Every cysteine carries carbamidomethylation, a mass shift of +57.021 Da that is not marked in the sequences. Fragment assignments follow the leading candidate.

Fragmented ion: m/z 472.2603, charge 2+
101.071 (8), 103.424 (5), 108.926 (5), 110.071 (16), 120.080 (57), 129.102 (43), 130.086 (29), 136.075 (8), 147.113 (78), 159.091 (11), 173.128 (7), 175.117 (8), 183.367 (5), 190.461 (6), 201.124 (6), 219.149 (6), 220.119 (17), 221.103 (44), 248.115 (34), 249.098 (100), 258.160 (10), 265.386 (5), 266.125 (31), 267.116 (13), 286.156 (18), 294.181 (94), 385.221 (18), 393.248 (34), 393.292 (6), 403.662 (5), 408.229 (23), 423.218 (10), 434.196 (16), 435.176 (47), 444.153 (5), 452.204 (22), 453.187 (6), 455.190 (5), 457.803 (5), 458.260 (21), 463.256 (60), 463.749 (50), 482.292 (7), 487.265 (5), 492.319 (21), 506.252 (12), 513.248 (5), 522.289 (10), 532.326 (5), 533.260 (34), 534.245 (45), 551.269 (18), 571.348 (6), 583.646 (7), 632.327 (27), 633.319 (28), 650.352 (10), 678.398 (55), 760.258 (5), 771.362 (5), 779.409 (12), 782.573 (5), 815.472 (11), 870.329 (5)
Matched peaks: 249.098 -> b2-17, 294.181 -> y2, 147.113 -> y1, 463.256 -> precursor-18^2+, 120.080 -> imm(F), 678.398 -> y5, 463.749 -> precursor-17^2+, 435.176 -> b3-17, 534.245 -> b4-17, 129.102 -> y1-18, 393.248 -> y3, 533.260 -> b4-18, 248.115 -> b2-18, 266.125 -> b2, 130.086 -> y1-17, 633.319 -> b5-17, 632.327 -> b5-18, 408.229 -> y6^2+, 452.204 -> b3, 492.319 -> y4, 286.156 -> int WV, 551.269 -> b4, 385.221 -> int WVV, 110.071 -> imm(H), 434.196 -> b3-18, 159.091 -> imm(W), 258.160 -> int WV-28, 101.071 -> a1
Top hit: QHWVVFK - very high, 99%
Molecular formula: C47H66N12O9
Calculated monoisotopic mass: 942.5076 Da
Mass error: -1.6 ppm
Share of listed intensity explained: 77%
Bond coverage: 6 of 6
Species: Homo sapiens
Neutral mass: 942.506 Da
Order taken from the database: none

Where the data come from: Species: Homo sapiens. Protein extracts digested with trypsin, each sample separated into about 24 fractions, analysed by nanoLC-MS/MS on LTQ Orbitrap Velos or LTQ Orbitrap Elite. Proteins were subjected to digestion with trypsin. The fragments were produced by HCD.